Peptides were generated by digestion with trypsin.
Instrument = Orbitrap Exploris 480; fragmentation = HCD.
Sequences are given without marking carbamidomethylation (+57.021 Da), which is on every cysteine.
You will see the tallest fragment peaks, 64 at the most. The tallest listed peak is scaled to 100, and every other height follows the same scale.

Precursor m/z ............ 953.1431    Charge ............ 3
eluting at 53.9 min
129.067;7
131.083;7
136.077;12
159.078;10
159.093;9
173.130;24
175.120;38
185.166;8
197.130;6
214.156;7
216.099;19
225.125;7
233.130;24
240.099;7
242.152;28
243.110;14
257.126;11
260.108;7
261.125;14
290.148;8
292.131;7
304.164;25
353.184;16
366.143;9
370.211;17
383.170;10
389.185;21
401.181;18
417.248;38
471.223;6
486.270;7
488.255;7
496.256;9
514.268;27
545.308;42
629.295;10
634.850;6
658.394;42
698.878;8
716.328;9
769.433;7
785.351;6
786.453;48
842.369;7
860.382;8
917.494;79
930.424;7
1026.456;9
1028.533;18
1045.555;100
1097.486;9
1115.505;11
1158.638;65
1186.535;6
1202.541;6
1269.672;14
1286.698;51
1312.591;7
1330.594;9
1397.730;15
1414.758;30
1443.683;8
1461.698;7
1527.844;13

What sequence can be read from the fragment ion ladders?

Precursor m/z 953.1431 at 3+ works out to 2856.407 Da neutral mass.

y ions in order from the C-terminus, measured from water plus a proton (19.018):
y1 175.120: +156.102 = R
y2 304.164: +129.044 = E
y3 417.248: +113.084 = L/I
y4 545.308: +128.060 = Q
y5 658.394: +113.086 = L/I
y6 786.453: +128.059 = Q
y7 917.494: +131.041 = M
y8 1045.555: +128.061 = Q
y9 1158.638: +113.083 = L/I
y10 1286.698: +128.060 = Q
y11 1414.758: +128.060 = Q
y12 1527.844: +113.086 = L/I
Subtracting the last y ion from MH+: 1329.57 = a gap, not read here

b series (read from the N-terminus; start 1.007, a proton):
b2 159.078: +158.071 = tentatively A + S, or G + T, order unknown
b3 216.099: +57.021 = G
b5 401.181: +185.082 = tentatively A + N, or G + Q, order unknown
b6 514.268: +113.087 = L/I
b7 629.295: +115.027 = perhaps D
b8 716.328: +87.033 = S
b10 860.382: +144.054 = tentatively G + S, order unknown
b? 1115.505: +255.123 = a gap, not read here
b? 1202.541: +87.036 = S
b? 1330.594: +128.053 = Q
b? 1443.683: +113.089 = L/I

Sequence with mass gaps: [158.071]G[185.082]L[115.027]S[144.054][255.123]SQLQQLQMQLQLER. Leu and Ile weigh the same, so both are written L.

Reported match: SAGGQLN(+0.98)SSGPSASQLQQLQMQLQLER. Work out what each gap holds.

158.071: SA, 158.069 by calculation
185.082: GQ, 185.080 by calculation
115.027: N(+0.98), 115.027 by calculation
144.054: SG, 144.053 by calculation
255.123: PSA, 255.122 by calculation
The peptide's calculated mass is 2856.404 Da.

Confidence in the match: 0.99
Explained peaks: 129.07: internal AG, 131.08: a2, 159.08: b2, 175.12: y1, 214.16: internal QL-28, 216.10: b3, 242.15: internal QL, 243.11: internal GGQ, 257.13: internal QQ, 260.11: internal QM, 304.16: y2, 370.21: internal QLQ, 383.17: b5-18, 401.18: b5, 417.25: y3, 471.22: internal PSASQ, 486.27: a6, 496.26: b6-18, 514.27: b6, 545.31: y4, 629.30: b7, 634.85: y10-18^2, 658.39: y5, 698.88: y11-18^2, 716.33: b8, 769.43: y6-17, 785.35: b9-18, 786.45: y6, 842.37: b10-18, 860.38: b10, 917.49: y7, 1026.46: b12-18, 1028.53: y8-17, 1045.56: y8, 1097.49: b13-18, 1115.51: b13, 1158.64: y9, 1202.54: b14, 1269.67: y10-17, 1286.70: y10, 1312.59: b15-18, 1330.59: b15, 1397.73: y11-17, 1414.76: y11, 1443.68: b16, 1527.84: y12